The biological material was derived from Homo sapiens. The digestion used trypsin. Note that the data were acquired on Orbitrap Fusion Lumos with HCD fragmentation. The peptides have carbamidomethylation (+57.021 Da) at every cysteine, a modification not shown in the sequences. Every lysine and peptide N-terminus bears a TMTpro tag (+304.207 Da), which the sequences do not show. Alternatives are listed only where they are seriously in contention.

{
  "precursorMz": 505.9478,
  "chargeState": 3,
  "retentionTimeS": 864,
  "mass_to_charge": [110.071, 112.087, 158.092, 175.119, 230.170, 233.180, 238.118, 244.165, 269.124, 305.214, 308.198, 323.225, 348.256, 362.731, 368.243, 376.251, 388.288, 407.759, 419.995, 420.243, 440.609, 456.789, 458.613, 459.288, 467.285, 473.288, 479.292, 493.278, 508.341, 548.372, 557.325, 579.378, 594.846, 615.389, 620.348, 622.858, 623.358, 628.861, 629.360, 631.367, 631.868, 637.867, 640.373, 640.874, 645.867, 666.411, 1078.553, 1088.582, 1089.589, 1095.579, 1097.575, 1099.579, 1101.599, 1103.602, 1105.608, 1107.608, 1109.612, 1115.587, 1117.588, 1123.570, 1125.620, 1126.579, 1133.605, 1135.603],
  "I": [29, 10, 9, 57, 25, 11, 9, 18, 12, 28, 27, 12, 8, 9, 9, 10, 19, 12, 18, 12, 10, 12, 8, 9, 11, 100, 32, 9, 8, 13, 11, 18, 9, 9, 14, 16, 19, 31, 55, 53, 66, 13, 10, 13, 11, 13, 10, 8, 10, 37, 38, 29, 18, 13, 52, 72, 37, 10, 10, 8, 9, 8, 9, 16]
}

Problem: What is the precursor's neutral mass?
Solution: 1514.822 Da, the result of (m/z minus 1.00728) times 3.

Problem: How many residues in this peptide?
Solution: It has 8 residues.

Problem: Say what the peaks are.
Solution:
- parent-H3PO4^3, 473.288
- Imm-H, 110.071
- whole tag, 305.214
- b3-H3PO4^2, 308.198
- y3, 579.378
- y4, 666.411
- b5-H3PO4^2, 420.243
- Imm-R-NH3, 112.087
- b3-H3PO4, 615.389
- y2, 508.341

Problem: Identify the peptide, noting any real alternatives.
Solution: RAT[Phospho]HSAGK, probability 0.98

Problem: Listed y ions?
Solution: y2, y3 and y4.